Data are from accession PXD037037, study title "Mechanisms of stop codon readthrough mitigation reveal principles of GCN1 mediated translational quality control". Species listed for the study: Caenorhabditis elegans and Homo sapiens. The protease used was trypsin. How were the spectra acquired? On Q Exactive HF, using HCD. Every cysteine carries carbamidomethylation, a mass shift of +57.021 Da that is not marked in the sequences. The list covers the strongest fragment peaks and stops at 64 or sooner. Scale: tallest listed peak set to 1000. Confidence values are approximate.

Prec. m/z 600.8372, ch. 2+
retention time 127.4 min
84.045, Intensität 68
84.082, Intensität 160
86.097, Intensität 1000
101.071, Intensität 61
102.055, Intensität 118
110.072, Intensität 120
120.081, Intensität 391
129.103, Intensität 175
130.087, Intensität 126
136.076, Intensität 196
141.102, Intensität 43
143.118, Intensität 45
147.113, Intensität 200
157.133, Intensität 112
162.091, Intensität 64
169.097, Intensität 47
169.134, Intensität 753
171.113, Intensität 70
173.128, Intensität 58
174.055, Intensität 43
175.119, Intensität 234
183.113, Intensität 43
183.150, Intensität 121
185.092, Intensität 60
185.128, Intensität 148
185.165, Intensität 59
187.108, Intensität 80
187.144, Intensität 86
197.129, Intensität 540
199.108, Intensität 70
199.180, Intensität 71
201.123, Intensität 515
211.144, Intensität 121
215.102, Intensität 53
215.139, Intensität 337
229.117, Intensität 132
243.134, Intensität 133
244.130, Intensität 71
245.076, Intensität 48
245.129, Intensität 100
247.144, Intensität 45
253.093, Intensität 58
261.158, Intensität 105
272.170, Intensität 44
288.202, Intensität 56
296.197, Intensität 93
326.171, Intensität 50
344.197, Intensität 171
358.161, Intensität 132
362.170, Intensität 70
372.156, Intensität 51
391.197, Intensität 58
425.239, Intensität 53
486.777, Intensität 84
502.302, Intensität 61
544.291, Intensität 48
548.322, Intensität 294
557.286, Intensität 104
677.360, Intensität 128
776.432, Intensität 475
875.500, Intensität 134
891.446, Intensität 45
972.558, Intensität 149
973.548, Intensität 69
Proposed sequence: DIPVVEPYLR, very high, 99%
Calculated mass: 1199.6550 Da | Error: +4.0 ppm | Explained intensity: 40% | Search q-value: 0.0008 | Taxon: Caenorhabditis elegans | Order not shown by the fragments: D1-I2, P7-Y8
Peak identities:
86.097: imm(L/I)
201.123: a2
776.432: y6
548.322: y4
175.119: y1
136.076: imm(Y)
972.558: y8
875.500: y7
229.117: b2
677.360: y5
102.055: imm(E)
296.197: internal PVV
486.777: y8++
84.045: imm(E-H2O)
288.202: y2
425.239: b4
326.171: b3